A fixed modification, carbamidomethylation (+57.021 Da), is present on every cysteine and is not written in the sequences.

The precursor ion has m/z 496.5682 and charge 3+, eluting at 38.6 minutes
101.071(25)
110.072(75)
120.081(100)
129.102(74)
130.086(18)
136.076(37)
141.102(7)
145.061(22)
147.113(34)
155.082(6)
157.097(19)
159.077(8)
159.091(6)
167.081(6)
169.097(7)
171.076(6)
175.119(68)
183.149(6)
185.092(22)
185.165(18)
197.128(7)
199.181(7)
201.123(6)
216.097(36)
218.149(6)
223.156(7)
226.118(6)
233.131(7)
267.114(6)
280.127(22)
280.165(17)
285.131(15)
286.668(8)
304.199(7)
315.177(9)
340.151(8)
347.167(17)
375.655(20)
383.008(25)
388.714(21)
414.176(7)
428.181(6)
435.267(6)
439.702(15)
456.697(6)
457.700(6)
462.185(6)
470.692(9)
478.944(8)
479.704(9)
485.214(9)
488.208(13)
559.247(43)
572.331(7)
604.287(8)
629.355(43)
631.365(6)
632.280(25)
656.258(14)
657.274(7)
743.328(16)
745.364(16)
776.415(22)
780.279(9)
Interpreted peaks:
m/z 120.081: Imm-F
m/z 110.072: Imm-H
m/z 175.119: y1
m/z 559.247: y5
m/z 632.280: b5
m/z 280.127: y5^2+
m/z 347.167: y3
m/z 743.328: y7
m/z 745.364: b6
m/z 285.131: b2
m/z 485.214: b4
m/z 604.287: a5
m/z 414.176: b3
Proposed peptide: FHEAFIPSPDGDR, high, 99%
Monoisotopic mass: 1486.6841 Da
Error: -0.9 ppm
Explained intensity: 37%
Bond coverage: 8 of 12
Species: Mus musculus
Measured neutral mass: 1486.683 Da

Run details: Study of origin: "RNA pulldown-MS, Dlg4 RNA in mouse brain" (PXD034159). The sample material stems from Mus musculus. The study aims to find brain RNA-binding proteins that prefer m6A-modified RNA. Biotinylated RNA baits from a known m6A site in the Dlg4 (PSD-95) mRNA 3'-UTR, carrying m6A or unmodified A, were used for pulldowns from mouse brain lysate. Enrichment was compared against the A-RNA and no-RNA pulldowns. Experimental condition: material: brain lysate; extract: RNA pulldown eluate (biotin elution). The peptides result from digestion with trypsin. Run on Q Exactive HF.